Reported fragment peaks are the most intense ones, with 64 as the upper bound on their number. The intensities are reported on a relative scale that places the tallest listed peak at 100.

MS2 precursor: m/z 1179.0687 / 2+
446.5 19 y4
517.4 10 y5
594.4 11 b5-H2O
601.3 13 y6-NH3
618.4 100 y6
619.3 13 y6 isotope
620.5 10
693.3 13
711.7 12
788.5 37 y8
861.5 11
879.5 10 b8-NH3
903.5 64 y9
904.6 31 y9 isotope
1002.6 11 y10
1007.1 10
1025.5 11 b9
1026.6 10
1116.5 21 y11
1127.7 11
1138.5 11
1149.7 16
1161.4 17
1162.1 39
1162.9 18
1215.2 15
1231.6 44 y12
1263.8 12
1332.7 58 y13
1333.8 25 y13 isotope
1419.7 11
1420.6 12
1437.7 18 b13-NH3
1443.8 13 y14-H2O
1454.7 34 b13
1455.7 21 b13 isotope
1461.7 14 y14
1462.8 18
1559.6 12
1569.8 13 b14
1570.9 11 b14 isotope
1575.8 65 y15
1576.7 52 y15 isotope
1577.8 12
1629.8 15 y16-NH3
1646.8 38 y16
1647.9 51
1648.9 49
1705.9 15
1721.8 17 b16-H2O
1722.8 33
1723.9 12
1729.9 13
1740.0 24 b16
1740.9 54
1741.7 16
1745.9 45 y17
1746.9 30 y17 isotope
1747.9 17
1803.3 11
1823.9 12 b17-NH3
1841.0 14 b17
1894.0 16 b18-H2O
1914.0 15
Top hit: FSYTIVANETDNVDGITANANK
Probability: 99%
Calculated monoisotopic mass: 2356.1183 Da | Mass error: +1.9 ppm | Backbone bonds with an ion: 13 of 21 | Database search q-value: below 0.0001 | Measured neutral mass: 2356.123 Da | Order not fixed by the main ion series: F1-I5, G15-I16, N19-K22

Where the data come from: The study covers Bathymodiolus thermophilus and Bathymodiolus azoricus. The protein sample was treated with trypsin for digestion. Fragments were measured at unit resolution, so match them within 0.5 m/z.